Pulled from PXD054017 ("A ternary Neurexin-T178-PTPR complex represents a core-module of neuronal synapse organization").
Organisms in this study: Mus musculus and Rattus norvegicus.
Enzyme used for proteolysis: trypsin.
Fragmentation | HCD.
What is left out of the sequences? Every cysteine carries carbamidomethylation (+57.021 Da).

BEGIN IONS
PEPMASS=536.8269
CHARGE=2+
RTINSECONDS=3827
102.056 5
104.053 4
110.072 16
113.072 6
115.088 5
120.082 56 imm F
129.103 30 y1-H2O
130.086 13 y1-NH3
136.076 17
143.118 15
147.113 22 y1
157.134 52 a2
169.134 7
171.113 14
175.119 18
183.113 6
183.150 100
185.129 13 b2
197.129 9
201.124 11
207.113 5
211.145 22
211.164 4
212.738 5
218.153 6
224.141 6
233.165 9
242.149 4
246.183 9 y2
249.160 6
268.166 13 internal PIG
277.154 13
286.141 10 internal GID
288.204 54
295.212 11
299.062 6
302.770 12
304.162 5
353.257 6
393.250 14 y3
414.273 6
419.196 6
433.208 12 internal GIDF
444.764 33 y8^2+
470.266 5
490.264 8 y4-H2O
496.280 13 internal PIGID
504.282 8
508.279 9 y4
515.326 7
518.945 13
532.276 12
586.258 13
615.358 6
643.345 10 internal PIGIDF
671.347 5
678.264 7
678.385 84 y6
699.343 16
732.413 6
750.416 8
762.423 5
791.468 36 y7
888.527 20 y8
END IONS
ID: ALPIGIDFVK
How sure: 99%
Calculated monoisotopic mass: 1071.6328 Da; Bond coverage: 7 of 9; Order taken from the database: A1-L2, G5-I6